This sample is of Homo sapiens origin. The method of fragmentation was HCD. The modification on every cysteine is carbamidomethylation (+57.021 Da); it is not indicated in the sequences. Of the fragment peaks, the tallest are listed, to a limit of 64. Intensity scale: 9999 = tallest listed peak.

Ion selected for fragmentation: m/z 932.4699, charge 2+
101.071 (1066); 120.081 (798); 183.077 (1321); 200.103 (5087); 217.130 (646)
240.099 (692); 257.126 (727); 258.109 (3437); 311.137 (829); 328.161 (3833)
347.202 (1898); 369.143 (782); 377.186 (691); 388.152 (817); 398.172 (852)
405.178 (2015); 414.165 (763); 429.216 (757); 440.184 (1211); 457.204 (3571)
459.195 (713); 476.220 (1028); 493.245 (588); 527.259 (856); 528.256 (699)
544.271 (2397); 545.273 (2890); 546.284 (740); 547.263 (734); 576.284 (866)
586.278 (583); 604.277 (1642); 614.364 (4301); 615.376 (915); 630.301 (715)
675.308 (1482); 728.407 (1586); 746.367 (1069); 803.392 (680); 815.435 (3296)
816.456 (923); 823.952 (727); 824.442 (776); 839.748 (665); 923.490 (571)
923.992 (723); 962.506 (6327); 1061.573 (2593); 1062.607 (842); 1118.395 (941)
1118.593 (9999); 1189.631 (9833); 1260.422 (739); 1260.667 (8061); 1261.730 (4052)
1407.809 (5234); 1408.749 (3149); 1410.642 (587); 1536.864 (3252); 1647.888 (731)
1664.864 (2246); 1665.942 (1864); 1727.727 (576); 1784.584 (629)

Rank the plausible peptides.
{"AQQEFAAGVFSNPAVRTA": "99%"}

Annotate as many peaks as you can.
101.07 -> imm. Q, 120.08 -> imm. F, 183.08 -> b(2)-NH3, 200.10 -> b(2), 240.10 -> int QE-H2O, 257.13 -> int QQ, 258.11 -> int QE, 311.14 -> b(3)-NH3, 328.16 -> b(3), 347.20 -> y(3), 405.18 -> int QEF, 457.20 -> b(4), 604.28 -> b(5), 614.36 -> y(6), 675.31 -> b(6), 728.41 -> y(7), 815.44 -> y(8), 962.51 -> y(9), 1061.57 -> y(10), 1118.59 -> y(11), 1189.63 -> y(12), 1260.67 -> y(13)